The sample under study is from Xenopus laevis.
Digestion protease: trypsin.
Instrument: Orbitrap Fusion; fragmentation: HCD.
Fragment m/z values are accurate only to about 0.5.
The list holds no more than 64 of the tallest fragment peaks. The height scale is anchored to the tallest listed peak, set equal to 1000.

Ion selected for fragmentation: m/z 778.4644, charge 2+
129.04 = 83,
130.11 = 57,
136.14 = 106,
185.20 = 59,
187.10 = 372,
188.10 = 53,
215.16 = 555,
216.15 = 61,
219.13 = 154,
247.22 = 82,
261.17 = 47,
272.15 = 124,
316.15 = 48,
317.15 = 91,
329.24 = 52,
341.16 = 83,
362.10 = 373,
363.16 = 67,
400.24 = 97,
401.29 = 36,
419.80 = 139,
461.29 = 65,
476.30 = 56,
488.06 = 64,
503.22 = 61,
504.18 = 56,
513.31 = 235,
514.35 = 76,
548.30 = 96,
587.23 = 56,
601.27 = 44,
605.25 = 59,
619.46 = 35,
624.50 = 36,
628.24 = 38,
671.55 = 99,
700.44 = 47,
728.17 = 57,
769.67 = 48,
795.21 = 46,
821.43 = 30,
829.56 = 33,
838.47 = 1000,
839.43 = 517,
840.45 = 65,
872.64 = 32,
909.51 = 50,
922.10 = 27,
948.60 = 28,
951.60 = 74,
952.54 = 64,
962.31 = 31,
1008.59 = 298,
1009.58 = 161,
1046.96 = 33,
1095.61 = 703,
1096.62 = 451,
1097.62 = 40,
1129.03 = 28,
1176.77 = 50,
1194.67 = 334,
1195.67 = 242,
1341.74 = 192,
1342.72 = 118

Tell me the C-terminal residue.
R, arginine.

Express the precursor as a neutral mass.
The calculation (m/z − 1.00728) × 2 returns 1554.914 Da.

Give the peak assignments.
272.15 = y2, 400.24 = y3, 513.31 = y4, 628.24 = y5, 838.47 = y7, 419.80 = y7(2+), 951.60 = y8, 476.30 = y8(2+), 1008.59 = y9, 1095.61 = y10, 1194.67 = y11, 1341.74 = y12, 671.55 = y12(2+), 215.16 = b2, 362.10 = b3, 461.29 = b4, 548.30 = b5, 605.25 = b6, 821.43 = y7-NH3, 1176.77 = y11-H2O, 587.23 = b6-H2O, 700.44 = b7-H2O, 187.10 = a2, 363.16 = b3 M+1, 401.29 = y3 M+1, 514.35 = y4 M+1, 839.43 = y7 M+1, 1009.58 = y9 M+1, 1096.62 = y10 M+1, 1195.67 = y11 M+1, 1342.72 = y12 M+1

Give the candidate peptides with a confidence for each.
TLFVSGLPIDIKPR
Confidence: 90%
Next best: TLFVSGLPLDIKPR (5%)
The I/L forms fit the peaks equally well.

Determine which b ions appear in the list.
b2, b3, b4, b5 and b6.

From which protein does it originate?
RNA-binding protein with multiple splicing 2 (rbpms2, Q9YGP5), residues 21 to 34; number of other genes with the same peptide: 5.

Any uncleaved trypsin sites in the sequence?
No missed cleavages.